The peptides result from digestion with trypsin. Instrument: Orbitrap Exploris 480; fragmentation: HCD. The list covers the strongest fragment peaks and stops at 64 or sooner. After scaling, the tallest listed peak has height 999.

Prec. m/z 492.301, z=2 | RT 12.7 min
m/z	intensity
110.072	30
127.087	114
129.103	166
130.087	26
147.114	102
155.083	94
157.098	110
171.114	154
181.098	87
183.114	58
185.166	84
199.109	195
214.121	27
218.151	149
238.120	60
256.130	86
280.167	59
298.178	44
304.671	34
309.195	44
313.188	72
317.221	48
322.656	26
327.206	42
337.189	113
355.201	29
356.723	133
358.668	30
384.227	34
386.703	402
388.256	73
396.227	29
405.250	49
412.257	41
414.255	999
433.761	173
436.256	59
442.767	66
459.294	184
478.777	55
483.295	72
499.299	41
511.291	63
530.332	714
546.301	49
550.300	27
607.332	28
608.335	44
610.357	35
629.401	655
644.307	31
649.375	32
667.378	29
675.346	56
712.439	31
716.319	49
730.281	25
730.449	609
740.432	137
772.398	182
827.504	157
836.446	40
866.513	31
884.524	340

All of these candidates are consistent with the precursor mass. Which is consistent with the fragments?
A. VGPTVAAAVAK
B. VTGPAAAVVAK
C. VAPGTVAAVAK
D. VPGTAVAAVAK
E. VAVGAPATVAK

Answer: A
Series b and y, matched ions: 15 for A, 8 for B, 9 for C, 11 for D and 8 for E.

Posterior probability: 99%
Ions assigned:
mz,ion
127.09,internal GP-28
129.10,a2
130.09,y1-17
147.11,y1
155.08,internal GP
157.10,b2
171.11,internal VA
181.10,internal PT-18
199.11,internal PT
214.12,internal AAA
218.15,y2
238.12,internal GPT-18
256.13,internal GPT
280.17,internal PTV-18
298.18,internal PTV
313.19,internal VAAA
317.22,y3
327.21,a4
337.19,b4-18
355.20,b4
356.72,y8-18^2
388.26,y4
405.25,y9-18^2
414.26,y9^2
433.76,y10-18^2
436.26,b5-18
442.77,y10^2
459.29,y5
483.30,parent-18^2
511.29,internal PTVAAA
530.33,y6
629.40,y7
649.38,b8-18
667.38,b8
712.44,y8-18
730.45,y8
827.50,y9
866.51,y10-18
884.52,y10